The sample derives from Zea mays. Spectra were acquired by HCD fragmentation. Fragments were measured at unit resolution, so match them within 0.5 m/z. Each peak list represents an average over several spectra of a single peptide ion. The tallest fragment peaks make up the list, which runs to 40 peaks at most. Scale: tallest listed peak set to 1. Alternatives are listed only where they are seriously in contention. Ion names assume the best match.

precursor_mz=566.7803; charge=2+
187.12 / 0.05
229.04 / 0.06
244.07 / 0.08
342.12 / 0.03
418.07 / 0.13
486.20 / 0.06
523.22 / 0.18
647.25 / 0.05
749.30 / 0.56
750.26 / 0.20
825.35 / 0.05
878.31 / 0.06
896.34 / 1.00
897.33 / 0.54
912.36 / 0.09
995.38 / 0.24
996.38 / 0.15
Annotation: 523.22 is y4; 749.30 is y6; 896.34 is y7; 995.38 is y8; 244.07 is y2-H2O; 878.31 is y7-H2O; 750.26 is y6 isotope; 897.33 is y7 isotope; 996.38 is y8 isotope
Rank 1: HVFPEFNSR
Confidence: 0.99
Chemical formula: C52H73N15O14
Calculated mass: 1131.5461 Da
Cleavages seen: 4 of 8